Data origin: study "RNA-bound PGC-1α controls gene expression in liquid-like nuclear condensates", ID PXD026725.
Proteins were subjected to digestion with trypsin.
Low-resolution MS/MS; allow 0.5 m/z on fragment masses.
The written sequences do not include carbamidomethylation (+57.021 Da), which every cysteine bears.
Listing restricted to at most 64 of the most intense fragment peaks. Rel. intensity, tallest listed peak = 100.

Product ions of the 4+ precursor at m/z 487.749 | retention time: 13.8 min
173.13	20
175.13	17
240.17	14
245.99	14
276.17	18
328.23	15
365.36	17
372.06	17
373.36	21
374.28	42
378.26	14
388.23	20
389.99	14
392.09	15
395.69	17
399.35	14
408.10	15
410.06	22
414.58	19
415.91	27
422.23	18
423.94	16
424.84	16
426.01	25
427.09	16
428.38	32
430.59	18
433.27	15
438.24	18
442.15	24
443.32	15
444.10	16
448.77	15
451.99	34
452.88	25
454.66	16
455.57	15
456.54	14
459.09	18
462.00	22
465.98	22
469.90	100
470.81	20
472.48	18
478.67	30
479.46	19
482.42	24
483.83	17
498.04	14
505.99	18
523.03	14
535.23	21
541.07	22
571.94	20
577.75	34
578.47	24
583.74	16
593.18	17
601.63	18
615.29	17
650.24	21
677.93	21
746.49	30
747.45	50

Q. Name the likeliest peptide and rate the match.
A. AKQEHEGRHKPGSTETR (confidence 0.99)

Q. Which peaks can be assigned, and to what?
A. [(747.45, "y7"), (374.28, "y7(2+)"), (746.49, "y13(2+)"), (650.24, "y6"), (677.93, "y12(2+)"), (438.24, "y8(2+)"), (276.17, "y2"), (593.18, "y5"), (175.13, "y1"), (328.23, "b3")]

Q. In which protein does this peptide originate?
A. Lupus La protein homolog (Ssb, P32067), residues 207 to 223.

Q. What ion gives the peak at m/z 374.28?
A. The ion observed at m/z 374.28 is y7(2+). It represents the last 7 residues (PGSTETR), charge 2+.

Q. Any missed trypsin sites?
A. 2 (after K2 and R8).